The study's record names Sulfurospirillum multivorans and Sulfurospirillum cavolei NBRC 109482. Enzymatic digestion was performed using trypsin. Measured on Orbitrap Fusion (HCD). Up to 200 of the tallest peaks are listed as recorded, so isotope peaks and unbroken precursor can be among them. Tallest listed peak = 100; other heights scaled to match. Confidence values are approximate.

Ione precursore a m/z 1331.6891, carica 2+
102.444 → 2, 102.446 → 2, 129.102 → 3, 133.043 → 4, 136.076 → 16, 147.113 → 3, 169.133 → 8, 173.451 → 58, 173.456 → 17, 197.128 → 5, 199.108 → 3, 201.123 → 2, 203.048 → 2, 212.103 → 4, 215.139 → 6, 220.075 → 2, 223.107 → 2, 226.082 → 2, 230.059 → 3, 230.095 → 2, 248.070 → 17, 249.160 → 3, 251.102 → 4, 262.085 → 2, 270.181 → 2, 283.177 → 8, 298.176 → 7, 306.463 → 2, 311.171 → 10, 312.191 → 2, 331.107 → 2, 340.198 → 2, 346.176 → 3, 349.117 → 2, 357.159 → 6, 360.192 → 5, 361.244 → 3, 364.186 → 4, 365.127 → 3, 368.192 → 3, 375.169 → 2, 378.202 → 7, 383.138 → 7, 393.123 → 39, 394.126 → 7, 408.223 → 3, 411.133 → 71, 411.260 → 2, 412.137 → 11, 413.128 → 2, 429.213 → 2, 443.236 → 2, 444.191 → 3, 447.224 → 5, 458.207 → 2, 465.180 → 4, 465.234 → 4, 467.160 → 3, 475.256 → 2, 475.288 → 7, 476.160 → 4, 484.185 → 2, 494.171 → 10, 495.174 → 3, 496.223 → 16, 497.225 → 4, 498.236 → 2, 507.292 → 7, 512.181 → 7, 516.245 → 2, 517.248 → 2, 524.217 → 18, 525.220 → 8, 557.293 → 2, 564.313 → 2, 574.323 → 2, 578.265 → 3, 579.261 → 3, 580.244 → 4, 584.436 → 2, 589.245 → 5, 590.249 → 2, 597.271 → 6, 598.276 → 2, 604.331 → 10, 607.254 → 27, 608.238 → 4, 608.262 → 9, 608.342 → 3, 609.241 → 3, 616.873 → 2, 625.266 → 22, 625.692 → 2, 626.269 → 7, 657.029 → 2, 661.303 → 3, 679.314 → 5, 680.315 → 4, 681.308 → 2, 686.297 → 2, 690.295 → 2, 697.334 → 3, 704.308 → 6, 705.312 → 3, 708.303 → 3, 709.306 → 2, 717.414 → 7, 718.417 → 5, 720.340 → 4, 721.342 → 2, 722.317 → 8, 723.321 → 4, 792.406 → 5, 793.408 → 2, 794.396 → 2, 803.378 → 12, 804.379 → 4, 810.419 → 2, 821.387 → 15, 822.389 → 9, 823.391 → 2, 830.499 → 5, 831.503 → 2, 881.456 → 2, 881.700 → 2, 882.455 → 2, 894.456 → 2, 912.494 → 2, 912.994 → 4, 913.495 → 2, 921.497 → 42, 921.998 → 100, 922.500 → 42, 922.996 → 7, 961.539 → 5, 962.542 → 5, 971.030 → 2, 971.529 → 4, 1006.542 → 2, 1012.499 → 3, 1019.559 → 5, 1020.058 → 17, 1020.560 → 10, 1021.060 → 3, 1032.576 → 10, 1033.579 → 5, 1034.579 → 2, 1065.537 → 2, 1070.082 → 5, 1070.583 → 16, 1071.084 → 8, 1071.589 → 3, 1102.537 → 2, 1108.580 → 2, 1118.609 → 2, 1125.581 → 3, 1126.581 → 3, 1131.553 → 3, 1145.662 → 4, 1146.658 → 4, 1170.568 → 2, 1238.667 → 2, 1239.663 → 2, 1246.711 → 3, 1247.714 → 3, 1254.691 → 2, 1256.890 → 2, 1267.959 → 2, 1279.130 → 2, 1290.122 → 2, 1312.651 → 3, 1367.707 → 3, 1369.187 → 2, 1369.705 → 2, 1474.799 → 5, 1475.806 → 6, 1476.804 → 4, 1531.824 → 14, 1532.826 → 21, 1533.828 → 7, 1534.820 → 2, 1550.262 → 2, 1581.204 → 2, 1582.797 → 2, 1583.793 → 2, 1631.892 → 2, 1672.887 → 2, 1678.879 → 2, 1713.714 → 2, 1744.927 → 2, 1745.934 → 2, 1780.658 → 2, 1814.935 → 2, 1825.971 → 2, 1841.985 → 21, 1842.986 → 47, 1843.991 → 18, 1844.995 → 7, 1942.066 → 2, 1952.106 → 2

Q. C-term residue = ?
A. It is lysine (K).

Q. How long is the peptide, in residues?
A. Its length is 25 residues.

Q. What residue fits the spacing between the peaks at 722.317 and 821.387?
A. The residue mass of valine (V) is 99.068, which matches the gap of 99.070.

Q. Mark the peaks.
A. y1 +K at 147.113 | y3 +TI at 361.244 | y4 +N at 475.288 | y5 +E at 604.331 | y6 +L at 717.414 | y7 +L at 830.499 | y8 +M at 961.539 | y9 +A at 1032.576 | y10 +I at 1145.662 | y11 +T at 1246.711 | y13 +PM at 1474.799 | y14 +G at 1531.824 | y17 +GGV at 1744.927 | y18 +P at 1841.985 | y18++ at 921.497 | y19++ +V at 971.030 | y20++ +P at 1019.559 | y21++ +T at 1070.082 | b2 +C[+57.0215]S at 248.070 | b3 +Y at 411.133 | b4 +I at 524.217 | b5 +T at 625.266 | b6 +P at 722.317 | b7 +V at 821.387 | b11 at 1131.553 | y1-H2O at 129.102 | y18-H2O++ at 912.494 | b2-H2O at 230.059 | b3-H2O at 393.123 | b5-H2O at 607.254 | b6-H2O at 704.308 | b7-H2O at 803.378 | b12-H2O at 1170.568 | a1 at 133.043 | a2 at 220.075 | a3 at 383.138 | a4 at 496.223 | a5 at 597.271 | PV-CO internal at 169.133 | PV internal at 197.128 | TP internal at 199.108 | PGG internal at 212.103 | IT internal at 215.139 | SY-CO internal at 223.107 | SY internal at 251.102 | TPV internal at 298.176 | VPGG internal at 311.171 | ITP internal at 312.191 | SYI-H2O internal at 346.176 | YIT-H2O internal at 360.192 | SYI internal at 364.186 | PGGVG internal at 368.192 | YIT internal at 378.202 | PVPGG internal at 408.223 | ITPV internal at 411.260 | PMTI internal at 443.236 | SYIT internal at 465.234 | YITP internal at 475.256 | PVPGGV internal at 507.292 | Imm-Y at 136.076 | b3-H2O isotope at 394.126 | b3 isotope at 412.137 | a4 isotope at 497.225 | b4 isotope at 525.220 | a5 isotope at 598.276 | b5-H2O isotope at 608.262 | b5 isotope at 626.269 | b6-H2O isotope at 705.312 | y6 isotope at 718.417 | b6 isotope at 723.321 | b7-H2O isotope at 804.379 | b7 isotope at 822.389 | b7 2nd isotope at 823.391 | y7 isotope at 831.503 | y18-H2O++ isotope at 912.994 | y18-H2O++ 2nd isotope at 913.495 | y8 isotope at 962.542 | y19++ isotope at 971.529 | y9 isotope at 1033.579 | y9 2nd isotope at 1034.579 | y10 isotope at 1146.658 | y11 isotope at 1247.714 | y13 isotope at 1475.806 | y13 2nd isotope at 1476.804 | y14 isotope at 1532.826 | y14 2nd isotope at 1533.828 | y14 3rd isotope at 1534.820 | y17 isotope at 1745.934

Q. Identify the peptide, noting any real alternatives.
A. C[+57.0215]SYITPVPGGVGPMTIAMLLENTIK (confidence 99%)

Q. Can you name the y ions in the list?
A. y1, y3, y4, y5, y6, y7, y8, y9, y10, y11, y13, y14, y17, y18, y19, y20 and y21.

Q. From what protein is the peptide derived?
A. Bifunctional protein FolD (folD, A0AA86E200, Sulfurospirillum multivorans), residues 250 to 274.